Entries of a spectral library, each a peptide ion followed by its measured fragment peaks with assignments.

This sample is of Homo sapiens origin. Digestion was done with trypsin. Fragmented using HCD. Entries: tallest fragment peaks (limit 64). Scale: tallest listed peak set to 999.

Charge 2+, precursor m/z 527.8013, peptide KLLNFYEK
110.072	115	?
120.081	106	imm. F
129.103	999	y1-H2O+
130.087	173	y1-NH3+
136.076	204	imm. Y
147.113	240	y1+
157.134	190	?
173.129	77	?
175.120	62	?
185.129	190	?
185.165	64	?
197.166	206	?
199.181	116	LL-CO internal
201.125	57	?
213.161	47	?
223.156	100	?
224.176	52	b2-H2O+
225.161	87	b2-NH3+
227.177	82	LL internal
228.135	85	LN internal
240.134	58	?
242.187	60	b2+
251.152	66	?
258.146	133	y2-H2O+
262.120	62	NF internal
276.156	128	y2+
298.214	115	?
337.262	49	b3-H2O+
341.220	75	LLN internal
375.205	98	LNF internal
425.181	67	NFY internal
430.232	259	?
439.220	188	y3+
452.289	64	b4-NH3+
466.232	102	?
477.243	256	?
501.269	73	?
519.289	267	parent-NH3++
572.306	112	?
576.311	113	?
577.324	48	?
581.262	54	?
586.290	142	y4+
599.359	68	b5-NH3+
616.386	70	b5+
643.343	293	?
667.313	49	?
689.395	49	?
694.357	77	?
700.332	205	y5+
756.427	221	?
779.455	74	b6+
793.425	121	?
796.489	65	?
799.324	69	?
805.457	151	?
813.417	782	y6+
840.481	84	?
869.517	86	?
908.492	106	b7+
912.415	49	?
918.539	48	?
926.501	625	y7+
936.491	56	?
Confidence in the match: 0.99

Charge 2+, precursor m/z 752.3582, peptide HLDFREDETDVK
110.072	267	imm. H
120.082	125	imm. F
129.103	237	y1-H2O+
130.087	169	y1-NH3+
136.077	43	?
147.114	381	y1+
187.145	23	?
223.157	234	a2+
228.172	67	y2-H2O+
246.183	801	y2+
251.152	321	b2+
283.144	26	?
304.131	106	?
322.141	48	?
348.103	51	?
348.169	72	b3-H2O+
361.210	65	y3+
366.180	200	b3+
391.163	60	?
457.214	26	b7++
462.259	82	y4+
476.257	20	?
477.150	23	?
477.251	56	?
509.735	26	?
521.740	23	b8++
548.252	21	DFRE internal
569.778	55	y9++
591.302	112	y5+
621.278	26	?
629.775	999	b10++
632.790	25	?
639.332	122	?
665.313	74	?
669.352	24	b5+
679.310	319	b11++
681.408	26	?
683.831	62	y11++
686.355	24	?
688.319	63	y6-H2O+
724.411	115	?
734.853	44	?
735.370	70	?
735.839	22	?
743.358	173	parent-H2O++
743.852	190	parent-NH3++
806.382	22	?
884.487	47	?
893.370	172	?
913.423	189	b7+
992.443	26	?
1008.397	112	?
1014.465	20	a8+
1017.457	95	?
1018.455	182	?
1042.465	81	b8+
1121.496	74	?
1125.498	55	b9-H2O+
1138.549	202	y9+
1235.561	54	y10-H2O+
1253.572	196	y10+
1258.544	923	b10+
1357.616	162	b11+
1366.666	75	y11+
Confidence in the match: 0.99

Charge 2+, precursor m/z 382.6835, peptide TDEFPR
112.088	12	imm. R-NH3
115.088	34	?
116.072	13	?
120.082	48	imm. F
127.051	37	?
129.067	241	?
129.076	11	?
129.103	13	?
140.083	47	?
145.062	19	?
145.098	100	?
147.114	10	?
153.066	56	?
158.093	56	y1-NH3+
171.063	17	?
171.077	439	?
173.057	70	?
175.120	339	y1+
175.135	14	?
181.062	14	?
189.088	290	a2+
199.072	80	b2-H2O+
212.140	48	?
217.083	358	b2+
231.114	34	?
245.078	59	DE internal
249.125	18	?
254.163	37	y2-H2O+
255.146	362	y2-NH3+
272.144	16	?
272.173	455	y2+
282.109	18	?
302.612	12	?
305.162	11	?
310.104	13	?
316.608	13	?
328.112	54	b3-H2O+
346.126	31	b3+
350.645	47	?
351.137	124	?
401.232	12	y3-H2O+
402.216	61	y3-NH3+
411.170	11	?
419.242	615	y3+
429.179	14	?
443.684	11	?
447.196	38	?
530.274	288	y4-H2O+
543.291	45	?
548.285	999	y4+
645.303	46	y5-H2O+
646.292	14	y5-NH3+
663.313	417	y5+
Confidence in the match: 0.99